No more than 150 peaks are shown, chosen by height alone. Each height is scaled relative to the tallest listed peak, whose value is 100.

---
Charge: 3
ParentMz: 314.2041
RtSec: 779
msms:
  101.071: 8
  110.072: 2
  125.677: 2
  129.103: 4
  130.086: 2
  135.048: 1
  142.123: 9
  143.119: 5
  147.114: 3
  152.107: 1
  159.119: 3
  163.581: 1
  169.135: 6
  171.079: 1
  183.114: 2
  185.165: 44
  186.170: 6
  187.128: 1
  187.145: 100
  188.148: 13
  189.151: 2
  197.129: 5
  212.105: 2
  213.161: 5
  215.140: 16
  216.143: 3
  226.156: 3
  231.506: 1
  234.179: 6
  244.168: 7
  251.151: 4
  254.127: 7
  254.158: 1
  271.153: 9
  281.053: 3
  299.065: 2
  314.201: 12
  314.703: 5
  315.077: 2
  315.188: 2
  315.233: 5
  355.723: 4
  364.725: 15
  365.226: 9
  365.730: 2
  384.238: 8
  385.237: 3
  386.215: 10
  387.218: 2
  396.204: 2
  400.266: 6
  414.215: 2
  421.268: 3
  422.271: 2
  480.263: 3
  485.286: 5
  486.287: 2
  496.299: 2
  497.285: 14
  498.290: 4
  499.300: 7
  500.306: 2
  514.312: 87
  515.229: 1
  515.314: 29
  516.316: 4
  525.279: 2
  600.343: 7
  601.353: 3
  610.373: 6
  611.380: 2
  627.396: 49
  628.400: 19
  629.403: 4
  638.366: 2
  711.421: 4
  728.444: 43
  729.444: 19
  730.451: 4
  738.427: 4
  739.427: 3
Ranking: {"VITLNRPK": "99%"}
Chemical formula: C42H77N13O11 | Calculated mass: 939.5866 Da | Mass error: +4.2 ppm | Matched intensity: 80% | Cleavages seen: 7 of 7 | Taxon: Saccharomyces cerevisiae
Assignments: y1-H2O at 129.103 | y1-NH3 at 130.086 | y1 at 147.114 | a2 at 185.165 | a2 isotope at 186.170 | internal IT-CO at 187.145 | internal IT-CO isotope at 188.148 | internal IT-CO 2nd isotope at 189.151 | internal IT-H2O at 197.129 | b2 at 213.161 | internal IT at 215.140 | internal IT isotope at 216.143 | y2-H2O at 226.156 | y2 at 244.168 | internal NR at 271.153 | y6-H2O^2 at 355.723 | y6^2 at 364.725 | y6^2 isotope at 365.226 | y6^2 2nd isotope at 365.730 | internal LNR at 384.238 | internal LNR isotope at 385.237 | y3 at 400.266 | y7^2 at 421.268 | internal TLNR at 485.286 | internal TLNR isotope at 486.287 | y4-H2O at 496.299 | y4-NH3 at 497.285 | y4-NH3 isotope at 498.290 | y4 at 514.312 | y4 isotope at 515.314 | y4 2nd isotope at 516.316 | y5-NH3 at 610.373 | y5-NH3 isotope at 611.380 | y5 at 627.396 | y5 isotope at 628.400 | y5 2nd isotope at 629.403 | y6-NH3 at 711.421 | y6 at 728.444 | y6 isotope at 729.444 | y6 2nd isotope at 730.451

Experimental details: organism=Saccharomyces cerevisiae. Sample conditions: material: mitochondria; genotype: wild type; method: Orbitrap Exploris 480, DDA positive mode. The digest was prepared with trypsin. The spectra were recorded with HCD fragmentation.